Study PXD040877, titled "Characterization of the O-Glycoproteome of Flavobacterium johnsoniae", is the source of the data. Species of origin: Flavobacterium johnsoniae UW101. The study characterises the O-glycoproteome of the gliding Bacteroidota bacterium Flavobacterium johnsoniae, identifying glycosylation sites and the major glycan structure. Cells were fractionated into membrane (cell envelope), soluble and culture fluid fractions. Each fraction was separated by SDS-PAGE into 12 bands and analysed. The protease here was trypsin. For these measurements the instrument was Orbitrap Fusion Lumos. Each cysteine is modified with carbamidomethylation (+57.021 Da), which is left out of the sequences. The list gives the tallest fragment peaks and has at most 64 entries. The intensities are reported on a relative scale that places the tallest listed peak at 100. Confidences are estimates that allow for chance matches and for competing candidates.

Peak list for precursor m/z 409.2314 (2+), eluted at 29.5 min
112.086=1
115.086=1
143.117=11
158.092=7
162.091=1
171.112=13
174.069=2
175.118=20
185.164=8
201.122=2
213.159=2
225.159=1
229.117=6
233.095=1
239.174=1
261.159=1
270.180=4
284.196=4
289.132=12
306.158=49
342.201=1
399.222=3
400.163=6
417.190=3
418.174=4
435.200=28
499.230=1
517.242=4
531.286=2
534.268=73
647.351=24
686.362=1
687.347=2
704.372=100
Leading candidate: LGIVEMR [99%]
Elemental formula: C35H64N10O10S
Precursor mass error: -5.5 ppm
Matched intensity: 95%
Taxon: Flavobacterium johnsoniae
Precursor neutral mass: 816.448 Da
Marked peaks: 704.372 -> y6, 534.268 -> y4, 306.158 -> y2, 435.200 -> y3, 647.351 -> y5, 175.118 -> y1, 171.112 -> b2, 289.132 -> y2-NH3, 143.117 -> a2, 185.164 -> internal IV-CO, 158.092 -> y1-NH3, 229.117 -> internal VE, 517.242 -> y4-NH3, 418.174 -> y3-NH3, 284.196 -> b3, 270.180 -> internal GIV, 417.190 -> y3-H2O, 399.222 -> internal GIVE, 213.159 -> internal IV, 687.347 -> y6-NH3, 201.122 -> internal VE-CO, 342.201 -> internal IVE, 686.362 -> y6-H2O, 112.086 -> imm(R-NH3)